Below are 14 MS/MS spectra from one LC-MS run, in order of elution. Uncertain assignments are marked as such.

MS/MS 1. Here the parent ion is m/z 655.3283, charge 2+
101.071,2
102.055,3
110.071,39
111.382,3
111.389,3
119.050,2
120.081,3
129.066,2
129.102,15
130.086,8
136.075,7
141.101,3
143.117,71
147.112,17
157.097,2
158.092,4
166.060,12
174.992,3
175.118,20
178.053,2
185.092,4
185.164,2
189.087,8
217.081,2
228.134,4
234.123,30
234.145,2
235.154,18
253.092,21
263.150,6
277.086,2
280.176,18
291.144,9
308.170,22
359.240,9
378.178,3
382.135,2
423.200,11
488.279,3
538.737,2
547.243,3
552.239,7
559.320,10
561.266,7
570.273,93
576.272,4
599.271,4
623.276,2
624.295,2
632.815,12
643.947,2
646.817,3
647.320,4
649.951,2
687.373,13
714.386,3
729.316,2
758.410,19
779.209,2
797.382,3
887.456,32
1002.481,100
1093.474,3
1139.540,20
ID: [Carbamidomethyl]-IHDEAQAELAR (prob. 0.85)
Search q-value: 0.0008
From protein: Major vault protein alpha (mvpA, P34118)
Taxon: Dictyostelium discoideum
Order not shown by the fragments: L9-A10
Assignments: 175.12 [y1], 359.24 [y3], 488.28 [y4], 559.32 [y5], 687.37 [y6], 758.41 [y7], 887.46 [y8], 1002.48 [y9], 1139.54 [y10], 570.27 [y10^2], 308.17 [b2], 423.20 [b3], 552.24 [b4], 623.28 [b5], 158.09 [y1-17], 561.27 [y10-18^2], 143.12 [a1], 280.18 [a2], 646.82 [prec-17^2], 253.09 [int HD], 382.14 [int HDE], 101.07 [imm Q], 102.06 [imm E], 110.07 [imm H], 647.32 [prec-17^2 isotope]

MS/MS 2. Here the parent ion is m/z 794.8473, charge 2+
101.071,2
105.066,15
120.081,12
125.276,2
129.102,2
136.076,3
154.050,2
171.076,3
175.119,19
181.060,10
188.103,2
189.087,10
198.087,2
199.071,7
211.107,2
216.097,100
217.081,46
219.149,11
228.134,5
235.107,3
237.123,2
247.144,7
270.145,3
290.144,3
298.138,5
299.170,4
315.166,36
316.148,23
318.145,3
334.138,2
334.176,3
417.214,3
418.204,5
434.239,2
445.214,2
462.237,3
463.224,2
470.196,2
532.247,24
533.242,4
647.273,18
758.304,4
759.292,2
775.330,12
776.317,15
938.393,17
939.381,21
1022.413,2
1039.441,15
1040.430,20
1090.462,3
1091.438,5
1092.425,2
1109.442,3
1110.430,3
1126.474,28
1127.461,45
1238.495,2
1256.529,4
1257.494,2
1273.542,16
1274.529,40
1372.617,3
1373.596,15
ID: SQVFSTYQ[Deamidated]DNQDR (prob. 0.99)
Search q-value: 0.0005
From protein: Luminal-binding protein 2 (bip2, Q8T869)
Taxon: Dictyostelium discoideum
Order not shown by the fragments: S1-Q2
Assignments: 175.12 [y1], 290.14 [y2], 418.20 [y3], 532.25 [y4], 647.27 [y5], 776.32 [y6], 939.38 [y7], 470.20 [y7^2], 1040.43 [y8], 1127.46 [y9], 1274.53 [y10], 1373.60 [y11], 216.10 [b2], 315.17 [b3], 462.24 [b4], 758.30 [y6-18], 759.29 [y6-17], 1022.41 [y8-18], 1109.44 [y9-18], 1110.43 [y9-17], 1256.53 [y10-18], 1257.49 [y10-17], 198.09 [b2-18], 199.07 [b2-17], 298.14 [b3-17], 1039.44 [b9-18], 188.10 [a2], 434.24 [a4], 171.08 [int ST-18], 189.09 [int ST], 219.15 [int VF-28], 228.13 [int QV], 235.11 [int FS], 247.14 [int VF], 334.18 [int VFS], 101.07 [imm Q], 120.08 [imm F], 136.08 [imm Y]

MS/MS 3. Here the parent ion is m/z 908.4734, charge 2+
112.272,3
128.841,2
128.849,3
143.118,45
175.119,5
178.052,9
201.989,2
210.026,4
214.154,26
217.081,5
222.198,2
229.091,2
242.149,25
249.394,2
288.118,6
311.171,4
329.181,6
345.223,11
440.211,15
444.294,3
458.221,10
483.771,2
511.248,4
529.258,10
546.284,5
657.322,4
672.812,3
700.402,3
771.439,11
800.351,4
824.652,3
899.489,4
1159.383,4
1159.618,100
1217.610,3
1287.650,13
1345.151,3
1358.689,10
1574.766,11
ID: [Carbamidomethyl]-IASEAQPYQAQQVGIR (prob. 0.70)
Assignments: 175.12 [y1], 345.22 [y3], 444.29 [y4], 700.40 [y6], 771.44 [y7], 899.49 [y8], 1159.62 [y10], 1287.65 [y11], 1358.69 [y12], 1574.77 [y14], 242.15 [b2], 329.18 [b3], 458.22 [b4], 529.26 [b5], 657.32 [b6], 311.17 [b3-18], 440.21 [b4-18], 511.25 [b5-18], 143.12 [a1], 214.15 [a2], 217.08 [int SE], 288.12 [int ASE]

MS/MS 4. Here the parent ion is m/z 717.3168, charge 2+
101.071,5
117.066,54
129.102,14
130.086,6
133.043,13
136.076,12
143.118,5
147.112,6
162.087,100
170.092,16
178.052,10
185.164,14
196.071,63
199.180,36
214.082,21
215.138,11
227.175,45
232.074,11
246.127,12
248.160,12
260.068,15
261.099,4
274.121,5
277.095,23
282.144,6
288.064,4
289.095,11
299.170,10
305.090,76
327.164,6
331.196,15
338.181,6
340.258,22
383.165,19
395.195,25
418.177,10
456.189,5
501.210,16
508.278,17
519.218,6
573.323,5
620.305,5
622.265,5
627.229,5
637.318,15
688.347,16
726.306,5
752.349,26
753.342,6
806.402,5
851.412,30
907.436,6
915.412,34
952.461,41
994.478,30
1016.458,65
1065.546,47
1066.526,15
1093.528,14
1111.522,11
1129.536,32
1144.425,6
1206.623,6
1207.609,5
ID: [Carbamidomethyl]-SC[Carbamidomethyl]LTYDELM[Oxidation]TK (prob. 0.80)
Assignments: 147.11 [y1], 248.16 [y2], 395.20 [y3], 508.28 [y4], 637.32 [y5], 752.35 [y6], 915.41 [y7], 1016.46 [y8], 1129.54 [y9], 305.09 [b2], 418.18 [b3], 519.22 [b4], 129.10 [y1-18], 130.09 [y1-17], 331.20 [y3-64], 573.32 [y5-64], 688.35 [y6-64], 851.41 [y7-64], 952.46 [y8-64], 1065.55 [y9-64], 1111.52 [y9-18], 501.21 [b4-18], 117.07 [a1], 277.10 [a2], 133.04 [imm C(cam)], 136.08 [imm Y]

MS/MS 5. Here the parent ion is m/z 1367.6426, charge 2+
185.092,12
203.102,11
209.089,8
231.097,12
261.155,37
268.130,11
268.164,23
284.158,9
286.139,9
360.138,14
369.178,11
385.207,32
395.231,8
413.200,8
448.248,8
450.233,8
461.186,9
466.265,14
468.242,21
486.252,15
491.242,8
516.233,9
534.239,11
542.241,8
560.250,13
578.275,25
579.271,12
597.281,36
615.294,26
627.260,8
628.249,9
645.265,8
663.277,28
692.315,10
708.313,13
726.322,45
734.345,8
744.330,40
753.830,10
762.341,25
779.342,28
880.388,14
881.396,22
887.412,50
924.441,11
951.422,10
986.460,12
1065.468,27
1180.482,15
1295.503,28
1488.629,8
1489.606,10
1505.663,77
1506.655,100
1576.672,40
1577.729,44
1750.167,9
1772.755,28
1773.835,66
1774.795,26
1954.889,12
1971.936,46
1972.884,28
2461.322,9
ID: VTTTTEEPTPVAPIDDNATSNSTENK selected as M+2 (prob. 0.90)
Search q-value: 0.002
From protein: Uncharacterized protein (DDB_G0268236, Q55F70)
Taxon: Dictyostelium discoideum
Order not shown by the fragments: V1-E7, P8-V11, P13-I14, T23-E24, N25-K26
Assignments: 261.16 [y2], 491.24 [y4], 578.28 [y5], 692.32 [y6], 779.34 [y7], 880.39 [y8], 951.42 [y9], 1065.47 [y10], 1180.48 [y11], 1295.50 [y12], 1505.66 [y14], 1576.67 [y15], 762.34 [b7], 1488.63 [y14-17], 284.16 [b3-18], 385.21 [b4-18], 486.25 [b5-18], 615.29 [b6-18], 744.33 [b7-18], 734.35 [a7], 268.16 [int PVA], 360.14 [int TEE], 461.19 [int TTEE], 466.27 [int PTPVA], 881.40 [y8 isotope], 1506.66 [y14 isotope]

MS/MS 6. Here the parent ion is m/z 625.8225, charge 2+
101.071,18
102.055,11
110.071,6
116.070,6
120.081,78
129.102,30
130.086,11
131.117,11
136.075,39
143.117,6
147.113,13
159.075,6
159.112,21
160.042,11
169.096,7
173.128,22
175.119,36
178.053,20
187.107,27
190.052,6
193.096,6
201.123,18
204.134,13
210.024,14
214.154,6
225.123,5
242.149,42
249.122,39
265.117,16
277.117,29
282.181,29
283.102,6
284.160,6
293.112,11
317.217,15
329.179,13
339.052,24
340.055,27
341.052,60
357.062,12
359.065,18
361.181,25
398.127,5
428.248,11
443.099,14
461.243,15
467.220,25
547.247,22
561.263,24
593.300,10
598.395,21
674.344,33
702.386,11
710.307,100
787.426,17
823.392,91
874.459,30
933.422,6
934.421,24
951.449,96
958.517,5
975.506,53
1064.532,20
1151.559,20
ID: VSIQIYE[Carbamidomethyl]GER (prob. 0.70)
Assignments: 175.12 [y1], 361.18 [y3], 547.25 [y4], 710.31 [y5], 823.39 [y6], 951.45 [y7], 1064.53 [y8], 1151.56 [y9], 187.11 [b2], 428.25 [b4], 934.42 [y7-17], 467.22 [y7-18^2], 169.10 [b2-18], 282.18 [b3-18], 159.11 [a2], 173.13 [int SI-28], 201.12 [int SI], 214.15 [int IQ-28], 242.15 [int IQ], 329.18 [int SIQ], 101.07 [imm Q], 102.06 [imm E], 136.08 [imm Y]

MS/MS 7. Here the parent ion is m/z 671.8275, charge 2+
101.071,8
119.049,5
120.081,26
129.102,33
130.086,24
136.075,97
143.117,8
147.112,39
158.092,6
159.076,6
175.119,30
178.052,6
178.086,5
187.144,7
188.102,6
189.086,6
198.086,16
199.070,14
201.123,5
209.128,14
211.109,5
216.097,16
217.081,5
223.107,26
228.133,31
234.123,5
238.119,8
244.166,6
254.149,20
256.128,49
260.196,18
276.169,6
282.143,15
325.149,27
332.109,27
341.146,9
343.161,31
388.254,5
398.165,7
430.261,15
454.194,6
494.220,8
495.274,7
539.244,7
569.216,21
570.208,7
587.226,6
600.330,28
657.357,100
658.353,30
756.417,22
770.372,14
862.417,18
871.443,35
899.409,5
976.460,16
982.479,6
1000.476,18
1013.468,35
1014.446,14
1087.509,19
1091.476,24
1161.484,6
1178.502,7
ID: [Formyl]-NLSEDVGPDQLK (prob. 0.85)
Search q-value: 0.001
From protein: Polyadenylate-binding protein 1-A (pabpc1A, Q54BM2)
Taxon: Dictyostelium discoideum
Order not shown by the fragments: N1-L2, P8-D9
Assignments: 147.11 [y1], 260.20 [y2], 388.25 [y3], 600.33 [y5], 657.36 [y6], 756.42 [y7], 871.44 [y8], 1000.48 [y9], 1087.51 [y10], 256.13 [b2], 343.16 [b3], 587.23 [b5], 129.10 [y1-18], 130.09 [y1-17], 982.48 [y9-18], 238.12 [b2-18], 325.15 [b3-18], 454.19 [b4-18], 569.22 [b5-18], 570.21 [b5-17], 1178.50 [b11-18], 228.13 [a2], 189.09 [int SE-28], 199.07 [int SE-18], 201.12 [int LS], 217.08 [int SE], 254.15 [int VGP], 332.11 [int SED], 341.15 [int PDQ], 398.17 [int GPDQ], 101.07 [imm Q]

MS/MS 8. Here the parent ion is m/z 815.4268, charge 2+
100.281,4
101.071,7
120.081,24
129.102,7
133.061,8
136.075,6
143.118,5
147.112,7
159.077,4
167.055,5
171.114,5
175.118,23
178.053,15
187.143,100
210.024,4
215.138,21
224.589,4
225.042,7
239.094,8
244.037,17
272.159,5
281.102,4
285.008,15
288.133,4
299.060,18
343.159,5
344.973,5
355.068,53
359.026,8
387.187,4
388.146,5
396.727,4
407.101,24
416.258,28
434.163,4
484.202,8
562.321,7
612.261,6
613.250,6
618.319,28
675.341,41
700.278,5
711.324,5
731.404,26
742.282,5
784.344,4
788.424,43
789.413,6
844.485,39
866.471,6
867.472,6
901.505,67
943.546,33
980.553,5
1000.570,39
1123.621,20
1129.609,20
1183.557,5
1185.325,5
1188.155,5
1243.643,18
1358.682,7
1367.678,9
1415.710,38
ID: TLGDNEVLLSD[Carbamidomethyl]GAIR (prob. 0.70)
Assignments: 175.12 [y1], 416.26 [y4], 675.34 [y6], 788.42 [y7], 901.51 [y8], 1000.57 [y9], 1129.61 [y10], 1243.64 [y11], 1358.68 [y12], 1415.71 [y13], 215.14 [b2], 272.16 [b3], 387.19 [b4], 484.20 [b5-17], 612.26 [b6-18], 613.25 [b6-17], 711.32 [b7-18], 187.14 [a2], 343.16 [int NEV], 388.15 [int SD[Carbamidomethyl]GA]

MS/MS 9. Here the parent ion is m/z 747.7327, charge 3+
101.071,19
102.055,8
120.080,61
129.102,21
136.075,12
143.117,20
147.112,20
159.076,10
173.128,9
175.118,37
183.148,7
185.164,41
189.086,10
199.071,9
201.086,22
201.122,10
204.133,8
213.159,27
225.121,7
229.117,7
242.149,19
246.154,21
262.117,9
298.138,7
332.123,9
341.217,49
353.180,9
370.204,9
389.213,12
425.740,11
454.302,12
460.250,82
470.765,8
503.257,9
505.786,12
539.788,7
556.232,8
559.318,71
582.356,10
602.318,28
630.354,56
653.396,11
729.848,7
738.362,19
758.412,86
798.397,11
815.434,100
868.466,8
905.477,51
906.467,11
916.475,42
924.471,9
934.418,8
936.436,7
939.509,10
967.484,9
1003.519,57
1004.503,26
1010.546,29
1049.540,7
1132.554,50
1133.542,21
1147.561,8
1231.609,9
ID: LVQLQAQSAAVESTGQAVAE[Methyl]AR (prob. 0.90)
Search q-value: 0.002
From protein: Major vault protein beta (mvpB, P54659)
Taxon: Dictyostelium discoideum
Order not shown by the fragments: L1-V2, Q7-V11
Assignments: 175.12 [y1], 246.15 [y2], 389.21 [y3], 460.25 [y4], 559.32 [y5], 630.35 [y6], 758.41 [y7], 815.43 [y8], 916.48 [y9], 1003.52 [y10], 1132.55 [y11], 213.16 [b2], 341.22 [b3], 454.30 [b4], 582.36 [b5], 653.40 [b6], 185.16 [a2], 159.08 [int SA], 189.09 [int ST], 201.12 [int VE-28], 229.12 [int VE], 242.15 [int QL], 370.20 [int QLQ], 101.07 [imm Q], 102.06 [imm E]

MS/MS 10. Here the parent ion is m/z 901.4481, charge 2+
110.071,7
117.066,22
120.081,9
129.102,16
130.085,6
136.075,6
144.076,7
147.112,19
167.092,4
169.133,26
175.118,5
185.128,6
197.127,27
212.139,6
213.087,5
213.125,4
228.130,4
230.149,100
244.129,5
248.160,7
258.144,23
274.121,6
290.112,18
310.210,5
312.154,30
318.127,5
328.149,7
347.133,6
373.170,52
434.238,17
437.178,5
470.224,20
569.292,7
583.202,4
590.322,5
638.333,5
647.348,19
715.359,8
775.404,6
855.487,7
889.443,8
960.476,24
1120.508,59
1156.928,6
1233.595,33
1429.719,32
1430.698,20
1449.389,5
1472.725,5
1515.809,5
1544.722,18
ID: [Carbamidomethyl]-SIDPVIC[Carbamidomethyl]ANQGGVWTK (prob. 0.70)
Assignments: 147.11 [y1], 248.16 [y2], 434.24 [y3], 590.32 [y5], 647.35 [y6], 775.40 [y7], 889.44 [y8], 960.48 [y9], 1120.51 [y10], 1233.60 [y11], 1429.72 [y13], 715.36 [y13^2], 1544.72 [y14], 258.14 [b2], 373.17 [b3], 470.22 [b4], 569.29 [b5], 129.10 [y1-18], 130.09 [y1-17], 117.07 [a1], 230.15 [a2], 169.13 [int PV-28], 197.13 [int PV], 213.09 [int DP], 274.12 [int IC[Carbamidomethyl]], 310.21 [int PVI], 312.15 [int DPV]

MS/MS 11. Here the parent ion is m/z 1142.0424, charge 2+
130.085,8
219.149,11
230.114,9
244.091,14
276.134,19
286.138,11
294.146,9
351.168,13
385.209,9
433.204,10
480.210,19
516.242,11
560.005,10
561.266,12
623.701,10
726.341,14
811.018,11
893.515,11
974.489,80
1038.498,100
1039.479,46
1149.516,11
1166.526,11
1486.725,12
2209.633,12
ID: VFQDAVDNNLQPSQFVEGM[Oxidation]K selected as M+1 (prob. 0.90)
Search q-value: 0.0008
From protein: Probable ATP-citrate synthase (acly, Q54YA0)
Taxon: Dictyostelium discoideum
Order not shown by the fragments: V1-A5, V6-L10, P12-Q14, F15-V16, M19-K20
Assignments: 294.15 [y2], 351.17 [y3], 480.21 [y4], 726.34 [y6], 1038.50 [y9], 1166.53 [y10], 561.27 [b5], 130.09 [y1-17], 276.13 [y2-18], 974.49 [y9-64], 1149.52 [y10-17], 219.15 [a2], 244.09 [int QD], 286.14 [int DAV], 433.20 [int FVEG]

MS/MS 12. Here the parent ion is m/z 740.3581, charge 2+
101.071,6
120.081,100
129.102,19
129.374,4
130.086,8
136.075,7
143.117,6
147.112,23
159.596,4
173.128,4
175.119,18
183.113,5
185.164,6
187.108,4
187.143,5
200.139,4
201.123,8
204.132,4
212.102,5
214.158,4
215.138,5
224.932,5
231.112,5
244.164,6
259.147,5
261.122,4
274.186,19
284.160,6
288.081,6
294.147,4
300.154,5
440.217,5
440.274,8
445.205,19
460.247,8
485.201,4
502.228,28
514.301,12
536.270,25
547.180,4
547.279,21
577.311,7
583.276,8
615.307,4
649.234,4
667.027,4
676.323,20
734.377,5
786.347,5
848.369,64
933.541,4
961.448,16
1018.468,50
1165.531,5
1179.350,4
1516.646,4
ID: QSVFGLD[Carbamidomethyl]ESGEVR (prob. 0.75)
Assignments: 175.12 [y1], 274.19 [y2], 460.25 [y4], 547.28 [y5], 676.32 [y6], 848.37 [y7], 961.45 [y8], 1018.47 [y9], 1165.53 [y10], 583.28 [y10^2], 445.21 [b4-17], 502.23 [b5-17], 615.31 [b6-17], 101.07 [a1], 187.11 [int SV], 120.08 [imm F]

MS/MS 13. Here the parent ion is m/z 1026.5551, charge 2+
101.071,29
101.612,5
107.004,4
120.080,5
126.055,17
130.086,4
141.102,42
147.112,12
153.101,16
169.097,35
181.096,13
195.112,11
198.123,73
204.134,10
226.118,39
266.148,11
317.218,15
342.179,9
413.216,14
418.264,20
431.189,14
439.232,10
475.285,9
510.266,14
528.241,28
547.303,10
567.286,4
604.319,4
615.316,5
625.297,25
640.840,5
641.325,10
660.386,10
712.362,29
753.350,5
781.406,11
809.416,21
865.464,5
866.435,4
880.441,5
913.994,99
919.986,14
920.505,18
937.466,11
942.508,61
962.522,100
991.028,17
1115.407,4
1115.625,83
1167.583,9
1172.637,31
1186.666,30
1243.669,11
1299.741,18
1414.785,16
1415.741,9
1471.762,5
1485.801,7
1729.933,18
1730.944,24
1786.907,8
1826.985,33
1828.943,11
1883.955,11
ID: [Carbamidomethyl]-APPPFADLAPSASILETGIK (prob. 0.45)
Assignments: 147.11 [y1], 317.22 [y3], 418.26 [y4], 547.30 [y5], 660.39 [y6], 1115.63 [y11], 1186.67 [y12], 1299.74 [y13], 1414.79 [y14], 1485.80 [y15], 1729.93 [y17], 865.46 [y17^2], 1826.99 [y18], 913.99 [y18^2], 962.52 [y19^2], 226.12 [b2], 567.29 [b5], 753.35 [b7], 866.44 [b8], 937.47 [b9], 130.09 [y1-17], 101.07 [a1], 198.12 [a2], 141.10 [int AP-28], 169.10 [int AP], 195.11 [int PP], 342.18 [int PPF], 413.22 [int PPFA], 431.19 [int PFAD], 439.23 [int PPPF], 510.27 [int PPPFA], 528.24 [int PPFAD], 625.30 [int PPPFAD], 641.33 [int PPFADL], 120.08 [imm F], 1730.94 [y17 isotope]

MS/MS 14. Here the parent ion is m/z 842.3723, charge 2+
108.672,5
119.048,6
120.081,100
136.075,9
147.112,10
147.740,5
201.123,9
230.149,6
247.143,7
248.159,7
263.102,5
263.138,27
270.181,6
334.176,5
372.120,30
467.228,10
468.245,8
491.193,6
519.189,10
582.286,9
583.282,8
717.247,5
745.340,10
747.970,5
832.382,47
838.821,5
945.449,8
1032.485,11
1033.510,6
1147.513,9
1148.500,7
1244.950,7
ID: C[Carbamidomethyl]DLFDSLSYNGYTK selected as M+1 (prob. 0.99)
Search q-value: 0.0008
From protein: Crystal protein (cryS, P21837)
Taxon: Dictyostelium discoideum
Order not shown by the fragments: C1-F4, G11-Y12
Assignments: 147.11 [y1], 248.16 [y2], 468.25 [y4], 582.29 [y5], 745.34 [y6], 832.38 [y7], 945.45 [y8], 1032.49 [y9], 1147.51 [y10], 230.15 [y2-18], 201.12 [int SL], 263.10 [int FD], 120.08 [imm F], 136.08 [imm Y]

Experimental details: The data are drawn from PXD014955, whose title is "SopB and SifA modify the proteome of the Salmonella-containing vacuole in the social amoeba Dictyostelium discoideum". Species listed for the study: Dictyostelium discoideum and Salmonella enterica subsp. enterica serovar Typhimurium str. 14028S. Peptides were produced with trypsin as the protease. Fragmentation was carried out by HCD, with Q Exactive as the instrument.